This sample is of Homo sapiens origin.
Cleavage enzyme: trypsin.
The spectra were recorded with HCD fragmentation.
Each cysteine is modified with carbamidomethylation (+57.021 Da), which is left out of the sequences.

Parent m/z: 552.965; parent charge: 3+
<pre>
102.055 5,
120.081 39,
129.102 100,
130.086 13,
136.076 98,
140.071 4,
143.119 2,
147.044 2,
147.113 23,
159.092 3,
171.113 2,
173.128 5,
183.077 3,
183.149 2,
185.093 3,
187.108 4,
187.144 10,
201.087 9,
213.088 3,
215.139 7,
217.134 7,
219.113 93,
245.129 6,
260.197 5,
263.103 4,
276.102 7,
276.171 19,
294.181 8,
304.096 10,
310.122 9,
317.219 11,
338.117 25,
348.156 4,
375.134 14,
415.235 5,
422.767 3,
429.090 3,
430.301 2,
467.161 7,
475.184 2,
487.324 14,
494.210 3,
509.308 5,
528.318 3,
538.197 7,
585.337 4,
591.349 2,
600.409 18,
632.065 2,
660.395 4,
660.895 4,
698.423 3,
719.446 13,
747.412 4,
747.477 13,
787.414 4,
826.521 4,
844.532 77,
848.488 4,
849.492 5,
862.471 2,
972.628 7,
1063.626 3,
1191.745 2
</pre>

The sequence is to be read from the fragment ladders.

The precursor at m/z 552.965, charge 3+, has a neutral mass of 1655.873 Da.

y ladder, read from the C-terminal end, beginning with water plus a proton (19.018):
y1 147.113: +128.095 = K
y2 260.197: +113.084 = L/I
y3 317.219: +57.022 = G
y4 430.301: +113.082 = L/I
y5 487.324: +57.023 = G
y6 600.409: +113.085 = L/I
y7 747.477: +147.068 = F
y8 844.532: +97.055 = P
y9 972.628: +128.096 = K
From the last y ion to the whole peptide (MH+): 684.25 = an unresolved gap

Beginning at a proton (1.007), read the b ions from the N-terminus:
b? 338.117: +337.110 = an unresolved gap
b? 467.161: +129.044 = E
b? 538.197: +71.036 = A

Between the cleavages of b 538.197 and y 972.628, by the precursor mass: 147.06 = F

Putting the steps together: [gap 337.110]EAFKPFLGLGLK. This is not a full sequence. L stands for leucine or isoleucine, which have the same mass.

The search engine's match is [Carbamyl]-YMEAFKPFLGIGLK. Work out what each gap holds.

337.110 Da is [Carbamyl]-YM, whose residues add up to 337.110.
Whole peptide: calculated 1655.875 Da, measured 1655.873.

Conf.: near certain, 99%
Ions assigned:
mz,ion
102.055,immonium E
120.081,immonium F
129.102,y(1)-H2O
130.086,y(1)-NH3
136.076,immonium Y
143.119,int LG-CO
147.113,y(1)
171.113,int LG
183.077,int EA-H2O
201.087,int EA
217.134,int PF-CO
219.113,int AF
245.129,int PF
260.197,y(2)
276.171,int FK
310.122,a(2)
317.219,y(3)
338.117,b(2)
348.156,int EAF
415.235,int PFLG
422.767,y(8)^2
430.301,y(4)
467.161,b(3)
487.324,y(5)
528.318,int PFLGI
538.197,b(4)
585.337,int PFLGIG
600.409,y(6)
660.395,y(12)^2
660.895,y(12)^2 iso1
747.477,y(7)
844.532,y(8)
972.628,y(9)